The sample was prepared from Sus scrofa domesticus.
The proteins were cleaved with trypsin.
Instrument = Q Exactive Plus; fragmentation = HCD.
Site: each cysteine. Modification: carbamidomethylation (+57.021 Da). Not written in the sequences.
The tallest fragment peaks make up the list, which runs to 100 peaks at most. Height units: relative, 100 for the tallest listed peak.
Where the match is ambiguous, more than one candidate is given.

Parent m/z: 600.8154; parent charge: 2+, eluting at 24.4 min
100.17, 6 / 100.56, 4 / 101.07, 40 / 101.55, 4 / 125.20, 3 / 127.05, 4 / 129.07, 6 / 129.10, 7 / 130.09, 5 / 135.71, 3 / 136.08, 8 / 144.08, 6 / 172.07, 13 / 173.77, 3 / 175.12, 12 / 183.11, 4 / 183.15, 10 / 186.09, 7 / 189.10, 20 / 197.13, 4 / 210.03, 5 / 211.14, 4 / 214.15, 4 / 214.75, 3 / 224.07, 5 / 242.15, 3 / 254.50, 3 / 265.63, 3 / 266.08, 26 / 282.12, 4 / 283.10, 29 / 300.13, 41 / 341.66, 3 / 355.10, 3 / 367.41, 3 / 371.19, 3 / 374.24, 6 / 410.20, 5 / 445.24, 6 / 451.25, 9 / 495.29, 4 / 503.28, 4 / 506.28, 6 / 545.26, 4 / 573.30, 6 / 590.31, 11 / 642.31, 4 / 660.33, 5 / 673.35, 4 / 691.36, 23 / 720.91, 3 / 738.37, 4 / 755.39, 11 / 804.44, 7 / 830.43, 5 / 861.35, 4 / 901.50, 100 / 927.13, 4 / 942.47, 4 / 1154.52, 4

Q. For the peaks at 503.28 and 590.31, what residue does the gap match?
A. The spacing of 87.03 matches serine (S), whose residue mass is 87.03.

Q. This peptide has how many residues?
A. Peptide length = 11 residues.

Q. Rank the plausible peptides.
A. NGQPITSENIK
Confidence: 99%

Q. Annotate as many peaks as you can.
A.
* 901.50 = y8
* 300.13 = b3
* 101.07 = immonium Q
* 283.10 = b3-NH3
* 691.36 = y6
* 172.07 = b2
* 590.31 = y5
* 183.15 = internal PI-CO
* 451.25 = y8++
* 804.44 = y7
* 129.10 = y1-H2O
* 186.09 = internal GQ
* 374.24 = y3
* 144.08 = a2
* 506.28 = y9-H2O++
* 130.09 = y1-NH3
* 211.14 = internal PI
* 642.31 = internal PITSEN
* 673.35 = y6-H2O
* 503.28 = y4
* 282.12 = b3-H2O

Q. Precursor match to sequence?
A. Against the calculated m/z of 600.8146, the error is +1.4 ppm.

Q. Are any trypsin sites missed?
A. None were missed.

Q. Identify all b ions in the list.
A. b2 and b3.

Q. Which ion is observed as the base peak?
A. The ion at m/z 901.50 is y8, corresponding to the last 8 residues (PITSENIK), charge 1+.